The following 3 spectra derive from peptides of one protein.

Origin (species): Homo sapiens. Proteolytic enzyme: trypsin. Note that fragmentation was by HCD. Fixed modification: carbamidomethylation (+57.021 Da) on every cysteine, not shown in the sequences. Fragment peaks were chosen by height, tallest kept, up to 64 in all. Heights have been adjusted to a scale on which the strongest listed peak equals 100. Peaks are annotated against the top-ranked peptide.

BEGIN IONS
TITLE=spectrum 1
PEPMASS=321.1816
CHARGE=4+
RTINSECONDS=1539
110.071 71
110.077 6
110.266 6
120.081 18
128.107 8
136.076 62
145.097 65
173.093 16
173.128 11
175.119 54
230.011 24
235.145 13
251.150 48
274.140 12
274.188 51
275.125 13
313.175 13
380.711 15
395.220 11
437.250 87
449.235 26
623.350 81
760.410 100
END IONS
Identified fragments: {"y6": 760.41, "y3": 437.25, "y5": 623.35, "imm. H": 110.07, "internal-TA-CO": 145.10, "imm. Y": 136.08, "y1": 175.12, "y2": 274.19, "internal-LH": 251.15, "y7++": 449.24, "internal-TA": 173.09, "y6++": 380.71, "internal-HH": 275.13, "a2": 173.13}
Candidates: {"VTALHHSVYVR": "confident, 99%"}

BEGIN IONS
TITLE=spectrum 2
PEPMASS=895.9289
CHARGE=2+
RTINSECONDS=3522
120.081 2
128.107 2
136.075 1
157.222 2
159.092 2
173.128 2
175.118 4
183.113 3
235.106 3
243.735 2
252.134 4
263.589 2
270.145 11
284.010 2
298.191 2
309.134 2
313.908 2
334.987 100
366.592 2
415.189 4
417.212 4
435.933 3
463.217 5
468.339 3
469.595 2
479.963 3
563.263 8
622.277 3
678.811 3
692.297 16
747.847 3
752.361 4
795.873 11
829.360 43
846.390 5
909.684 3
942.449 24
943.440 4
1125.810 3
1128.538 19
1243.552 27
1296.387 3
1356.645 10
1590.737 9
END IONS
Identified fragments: {"y6": 829.36, "y9": 1243.55, "y7": 942.45, "y8": 1128.54, "y5": 692.30, "y12++": 795.87, "b3-H2O": 270.15, "b11": 1356.65, "y12": 1590.74, "y4": 563.26, "y7-NH3++": 463.22, "y13++": 846.39, "b4-H2O": 417.21, "y11++": 752.36, "y1": 175.12, "y9++": 622.28, "y10++": 678.81, "internal-SF": 235.11, "b2-H2O": 183.11, "imm. W": 159.09, "a2": 173.13, "imm. F": 120.08}
Candidates: {"VTSFLDWIHEQMER": "confident, 99%"}

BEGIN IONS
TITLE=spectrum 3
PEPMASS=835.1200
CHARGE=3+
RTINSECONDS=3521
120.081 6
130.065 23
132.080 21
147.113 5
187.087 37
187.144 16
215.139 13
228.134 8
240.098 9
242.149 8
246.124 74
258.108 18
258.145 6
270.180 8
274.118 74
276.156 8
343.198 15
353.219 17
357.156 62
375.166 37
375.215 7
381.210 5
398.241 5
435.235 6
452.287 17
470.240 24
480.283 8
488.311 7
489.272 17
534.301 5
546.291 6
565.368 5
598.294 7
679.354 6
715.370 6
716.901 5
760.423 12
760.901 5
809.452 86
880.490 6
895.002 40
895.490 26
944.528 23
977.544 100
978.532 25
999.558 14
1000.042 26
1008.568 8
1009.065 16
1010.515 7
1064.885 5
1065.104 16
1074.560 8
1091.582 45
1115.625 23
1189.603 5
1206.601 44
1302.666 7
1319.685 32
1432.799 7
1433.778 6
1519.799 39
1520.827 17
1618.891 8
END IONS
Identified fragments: {"y9": 977.54, "y7": 809.45, "b2": 274.12, "a2": 246.12, "b3-H2O": 357.16, "y10": 1091.58, "y11": 1206.60, "y17++": 895.00, "y14": 1519.80, "b3": 375.17, "y12": 1319.69, "y19-NH3++": 1000.04, "b4-H2O": 470.24, "y21++": 1115.63, "y18++": 944.53, "y9++": 489.27, "internal-TI-CO": 187.14, "y20++": 1065.10, "y19++ M+1": 1009.07, "internal-TIQ": 343.20, "y19-H2O++": 999.56, "internal-TI": 215.14, "y14++": 760.42, "internal-IQ": 242.15, "internal-QV": 228.13, "internal-VGL": 270.18, "y2": 276.16, "y15": 1618.89, "y10-NH3": 1074.56, "y19++": 1008.57, "y13": 1432.80, "y4": 488.31, "y12-NH3": 1302.67, "b5-H2O": 598.29, "y2-H2O": 258.15, "y10++": 546.29, "y8": 880.49, "internal-PSHL": 435.24, "b6": 715.37, "y13++": 716.90, "y11-NH3": 1189.60, "y1": 147.11, "internal-IQVG": 398.24, "internal-PSHLV": 534.30}
Candidates: {"SWTIQVGLVSLLDNPAPSHLVEK": "confident, 99%"}

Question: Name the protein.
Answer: Transmembrane protease serine 3 (TMPRSS3, P57727).

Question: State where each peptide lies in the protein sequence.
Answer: VTALHHSVYVR (181-191), SWTIQVGLVSLLDNPAPSHLVEK (267-289), VTSFLDWIHEQMER (437-450).

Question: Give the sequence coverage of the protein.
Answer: 11% of the protein: 48 of 454 residues.